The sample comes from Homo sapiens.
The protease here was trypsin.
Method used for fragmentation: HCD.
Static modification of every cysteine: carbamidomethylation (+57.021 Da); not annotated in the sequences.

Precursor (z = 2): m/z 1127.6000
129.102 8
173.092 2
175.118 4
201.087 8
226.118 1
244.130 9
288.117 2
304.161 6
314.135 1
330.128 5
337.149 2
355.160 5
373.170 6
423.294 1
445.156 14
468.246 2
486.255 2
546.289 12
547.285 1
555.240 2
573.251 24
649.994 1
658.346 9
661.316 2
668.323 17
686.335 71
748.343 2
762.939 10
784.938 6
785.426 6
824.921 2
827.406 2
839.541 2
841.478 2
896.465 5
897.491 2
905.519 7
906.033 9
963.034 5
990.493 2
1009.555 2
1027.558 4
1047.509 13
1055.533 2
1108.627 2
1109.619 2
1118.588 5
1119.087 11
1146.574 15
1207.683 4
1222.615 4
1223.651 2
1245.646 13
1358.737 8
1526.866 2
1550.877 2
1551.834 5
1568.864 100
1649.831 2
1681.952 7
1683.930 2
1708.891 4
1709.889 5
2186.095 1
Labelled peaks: 173.09: a2 | 175.12: y1 | 201.09: b2 | 244.13: internal DK | 304.16: y2 | 330.13: b3 | 355.16: internal EDK-18 | 373.17: internal EDK | 423.29: internal PLLV | 445.16: b4 | 486.26: internal EDKI | 546.29: y4 | 555.24: b5-18 | 573.25: b5 | 661.32: y5 | 668.32: b6-18 | 686.34: b6 | 748.34: y6 | 784.94: y14^2+ | 841.48: y15^2+ | 896.47: b8 | 905.52: y16^2+ | 963.03: y17^2+ | 990.49: y8 | 1009.56: b9 | 1027.56: y18^2+ | 1047.51: y9 | 1108.63: b10 | 1118.59: parent-18^2+ | 1119.09: parent-17^2+ | 1146.57: y10 | 1207.68: b11 | 1245.65: y11 | 1358.74: y12 | 1550.88: y14-18 | 1551.83: y14-17 | 1568.86: y14 | 1681.95: y15 | 1708.89: b16 | 1709.89: b16 M+1
Possible identities:
#1 AEEDKIPLLVVGNKSDLEER, probability 99%
Modified residues: none | Precursor mass error: +0.1 ppm | Explained intensity: 84% | Bonds covered: 15 of 19 | From protein: Ras-related protein Ral-B (RALB, P11234) | Measured neutral mass: 2253.185 Da